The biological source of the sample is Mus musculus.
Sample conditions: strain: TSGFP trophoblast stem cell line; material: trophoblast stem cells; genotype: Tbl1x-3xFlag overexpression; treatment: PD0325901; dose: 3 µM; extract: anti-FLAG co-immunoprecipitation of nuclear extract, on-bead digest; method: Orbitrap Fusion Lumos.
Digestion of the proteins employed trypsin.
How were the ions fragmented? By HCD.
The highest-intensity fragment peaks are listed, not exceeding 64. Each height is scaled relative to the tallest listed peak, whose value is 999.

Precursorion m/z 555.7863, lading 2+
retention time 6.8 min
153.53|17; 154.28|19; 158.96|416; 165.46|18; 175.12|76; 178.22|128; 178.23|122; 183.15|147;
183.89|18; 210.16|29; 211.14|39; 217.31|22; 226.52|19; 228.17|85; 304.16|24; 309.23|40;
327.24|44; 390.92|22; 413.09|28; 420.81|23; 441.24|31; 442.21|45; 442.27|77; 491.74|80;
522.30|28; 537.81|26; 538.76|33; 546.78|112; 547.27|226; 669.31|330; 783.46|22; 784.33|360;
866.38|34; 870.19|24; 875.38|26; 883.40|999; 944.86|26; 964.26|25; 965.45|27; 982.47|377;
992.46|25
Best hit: KVVDNGGHER - 99%
PTMs: none; Calculated mass: 1109.5578 Da; Precursor mass error: +0.2 ppm; Backbone bonds with an ion: 6 of 9; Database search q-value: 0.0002; Source protein: Transcriptional regulator ATRX (Atrx, Q61687); Position in protein: 837-846; Taxon: Mus musculus; Stretches of unproven order: N5-H8
What each peak is:
y1+	175.12
b2-H2O+	210.16
b2-NH3+	211.14
b2+	228.17
y2+	304.16
b3-H2O+	309.23
b3+	327.24
y8++	442.21
b4+	442.27
y9++	491.74
precursor-H2O++	546.78
precursor-NH3++	547.27
y6+	669.31
y7+	784.33
y8-NH3+	866.38
y8+	883.40
y9-NH3+	965.45
y9+	982.47